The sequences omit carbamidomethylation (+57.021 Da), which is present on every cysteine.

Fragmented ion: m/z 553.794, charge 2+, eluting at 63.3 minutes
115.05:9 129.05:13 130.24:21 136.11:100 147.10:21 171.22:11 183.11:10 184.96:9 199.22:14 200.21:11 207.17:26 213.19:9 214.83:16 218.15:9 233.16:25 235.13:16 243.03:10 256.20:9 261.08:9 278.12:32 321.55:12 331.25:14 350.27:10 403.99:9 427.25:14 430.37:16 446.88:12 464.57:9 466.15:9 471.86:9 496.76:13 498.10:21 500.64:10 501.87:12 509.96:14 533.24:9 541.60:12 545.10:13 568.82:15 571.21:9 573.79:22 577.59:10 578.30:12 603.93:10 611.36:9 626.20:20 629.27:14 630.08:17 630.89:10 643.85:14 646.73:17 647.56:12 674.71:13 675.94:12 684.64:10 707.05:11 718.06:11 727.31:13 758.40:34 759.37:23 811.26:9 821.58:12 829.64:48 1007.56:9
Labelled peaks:
- 147.10: y1
- 218.15: y2
- 331.25: y3
- 430.37: y4
- 758.40: y7
- 829.64: y8
- 496.76: y9(2+)
- 115.05: b1
- 278.12: b2
- 578.30: b5
- 136.11: imm. Y
Interpretation: [+43.0058]-AYANDVVLAK, probability 80%

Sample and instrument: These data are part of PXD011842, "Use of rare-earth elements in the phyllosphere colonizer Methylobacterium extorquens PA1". The sample originates from Methylorubrum extorquens PA1. Sample details: strain: PA1; material: bacterial cells. Cleavage enzyme: trypsin. Instrument: Orbitrap Fusion, HCD. Fragment m/z values are accurate only to about 0.5.